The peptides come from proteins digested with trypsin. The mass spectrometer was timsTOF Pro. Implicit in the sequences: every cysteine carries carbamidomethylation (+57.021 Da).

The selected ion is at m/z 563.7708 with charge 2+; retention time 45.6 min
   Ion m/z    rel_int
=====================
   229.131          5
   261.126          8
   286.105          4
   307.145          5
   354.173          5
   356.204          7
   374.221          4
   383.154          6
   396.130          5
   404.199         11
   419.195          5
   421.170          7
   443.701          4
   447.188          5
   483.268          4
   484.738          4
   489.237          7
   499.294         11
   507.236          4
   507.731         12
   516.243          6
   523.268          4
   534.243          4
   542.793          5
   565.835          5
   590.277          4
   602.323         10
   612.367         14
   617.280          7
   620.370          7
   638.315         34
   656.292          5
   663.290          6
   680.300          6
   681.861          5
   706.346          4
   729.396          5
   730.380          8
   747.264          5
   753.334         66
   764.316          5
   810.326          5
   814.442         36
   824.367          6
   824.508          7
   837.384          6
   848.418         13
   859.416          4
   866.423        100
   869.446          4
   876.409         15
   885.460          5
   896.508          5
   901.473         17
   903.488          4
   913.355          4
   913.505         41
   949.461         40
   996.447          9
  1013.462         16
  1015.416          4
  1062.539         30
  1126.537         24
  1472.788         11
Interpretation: LM[+15.9949]LDSFAEGK
P(correct): 0.90
Runners-up: none
Molecular formula: C49H79N11O17S | Mass error: -9.4 ppm | Intensity explained: 46% | Stretches of unproven order: S5-K10
Assignments: b2 = 261.126 | b3-H2O = 356.204 | internal-DSFA = 421.170 | b4 = 489.237 | y9^2 = 507.236 | y6 = 638.315 | b7-CH4SO = 730.380 | y7 = 753.334 | y8-H2O = 848.418 | b8-CH4SO = 859.416 | y8 = 866.423 | y9-CH4SO = 949.461 | y9-NH3 = 996.447 | y9 = 1013.462 | p = 1126.537